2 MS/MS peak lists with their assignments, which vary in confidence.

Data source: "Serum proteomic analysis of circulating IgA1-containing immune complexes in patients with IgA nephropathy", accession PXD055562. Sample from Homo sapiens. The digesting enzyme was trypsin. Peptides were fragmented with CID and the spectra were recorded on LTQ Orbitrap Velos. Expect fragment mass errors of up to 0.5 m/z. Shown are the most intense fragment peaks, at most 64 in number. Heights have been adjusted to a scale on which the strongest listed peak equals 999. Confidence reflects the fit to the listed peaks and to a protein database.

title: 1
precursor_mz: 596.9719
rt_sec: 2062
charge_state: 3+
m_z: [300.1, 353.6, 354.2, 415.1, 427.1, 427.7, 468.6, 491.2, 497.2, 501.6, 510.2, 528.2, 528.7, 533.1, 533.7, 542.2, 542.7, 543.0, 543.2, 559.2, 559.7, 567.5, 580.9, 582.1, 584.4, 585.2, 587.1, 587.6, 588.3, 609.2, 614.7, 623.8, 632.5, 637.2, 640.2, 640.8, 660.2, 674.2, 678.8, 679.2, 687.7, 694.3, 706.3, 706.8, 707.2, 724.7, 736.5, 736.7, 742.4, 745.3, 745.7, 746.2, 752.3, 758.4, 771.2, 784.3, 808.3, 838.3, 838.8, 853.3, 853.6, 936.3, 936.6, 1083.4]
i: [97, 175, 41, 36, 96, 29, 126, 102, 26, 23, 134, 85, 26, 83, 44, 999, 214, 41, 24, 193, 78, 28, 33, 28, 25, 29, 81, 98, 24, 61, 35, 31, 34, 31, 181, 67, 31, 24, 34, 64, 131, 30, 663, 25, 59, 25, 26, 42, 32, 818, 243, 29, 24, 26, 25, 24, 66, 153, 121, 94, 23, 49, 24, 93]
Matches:
1. LWDQQHKFPVFMGR: 0.99
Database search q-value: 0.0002
From protein: Plasma protease C1 inhibitor (SERPING1, P05155)
Location: 481-494
Order not fixed by the main ion series: F11-R14
Peak assignments:
300.1  b_2+
353.6  y_6++
415.1  b_3+
427.1  y_7++
468.6  b_7++
491.2  y_8++
510.2  y_4+
533.1  b_8-H2O++ or b_13-H2O+++
542.2  b_8++
559.7  y_9++
609.2  y_5+
623.8  y_10++
640.2  b_10++
687.7  y_11++
706.3  y_6+
745.3  y_12++
808.3  b_6+
838.3  y_13++
853.3  y_7+
936.3  b_7+
1083.4  b_8+

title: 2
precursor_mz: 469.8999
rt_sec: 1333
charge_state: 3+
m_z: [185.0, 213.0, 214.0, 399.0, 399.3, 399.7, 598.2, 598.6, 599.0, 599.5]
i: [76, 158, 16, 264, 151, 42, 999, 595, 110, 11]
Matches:
1. VLPGCAEPWNHGK: 0.45
2. something unlisted: 0.55
Peak assignments:
185.0  a_2+
213.0  b_2+
399.3  y_11+++
598.2  y_11++